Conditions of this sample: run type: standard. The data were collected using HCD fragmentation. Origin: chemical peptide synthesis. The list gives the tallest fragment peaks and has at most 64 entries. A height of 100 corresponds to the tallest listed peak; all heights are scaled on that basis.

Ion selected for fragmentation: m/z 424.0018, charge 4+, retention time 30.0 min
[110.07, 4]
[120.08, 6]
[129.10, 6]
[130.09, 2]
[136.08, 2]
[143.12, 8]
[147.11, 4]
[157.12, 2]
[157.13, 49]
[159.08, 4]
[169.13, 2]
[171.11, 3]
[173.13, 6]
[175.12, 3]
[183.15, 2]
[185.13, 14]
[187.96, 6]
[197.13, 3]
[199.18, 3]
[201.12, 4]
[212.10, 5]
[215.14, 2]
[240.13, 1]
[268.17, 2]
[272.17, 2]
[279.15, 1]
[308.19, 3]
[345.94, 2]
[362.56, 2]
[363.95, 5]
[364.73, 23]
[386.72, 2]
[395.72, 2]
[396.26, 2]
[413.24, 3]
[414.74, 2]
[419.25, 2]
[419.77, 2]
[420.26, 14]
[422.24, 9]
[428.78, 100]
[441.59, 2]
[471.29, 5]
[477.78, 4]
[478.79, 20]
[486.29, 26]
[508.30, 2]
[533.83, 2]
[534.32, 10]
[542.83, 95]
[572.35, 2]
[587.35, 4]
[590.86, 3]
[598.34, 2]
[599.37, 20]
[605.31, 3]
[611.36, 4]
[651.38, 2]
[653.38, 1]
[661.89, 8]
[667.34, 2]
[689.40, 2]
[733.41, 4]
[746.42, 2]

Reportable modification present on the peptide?
None.

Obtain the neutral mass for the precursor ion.
By the relation M = (m/z − 1.00728) × 4, M is 1691.978 Da.

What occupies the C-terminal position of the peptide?
It is lysine (K).

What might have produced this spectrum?
AVSLTHLDLRGNRLK
Confidence: secure
Other contenders: n/a

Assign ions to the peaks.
[(110.07, "immonium H"), (129.10, "y1-H2O+"), (130.09, "y1-NH3+"), (143.12, "a2+"), (147.11, "y1+"), (171.11, "b2+"), (173.13, "SL-CO internal"), (197.13, "LT-H2O internal"), (201.12, "SL internal"), (215.14, "LT internal"), (240.13, "b3-H2O+"), (420.26, "y7-NH3++"), (428.78, "y7++"), (441.59, "y11+++"), (477.78, "y8-NH3++"), (486.29, "y8++"), (508.30, "y13+++"), (533.83, "y9-H2O++"), (534.32, "y9-NH3++"), (542.83, "y9++"), (611.36, "y10++"), (653.38, "y11-NH3++"), (661.89, "y11++")]

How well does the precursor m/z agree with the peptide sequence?
Against the calculated m/z of 424.0021, the error is -0.8 ppm.

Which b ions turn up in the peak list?
b2.

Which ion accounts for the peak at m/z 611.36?
Peak at m/z 611.36, assigned y10++: the last 10 residues (HLDLRGNRLK), charge 2+.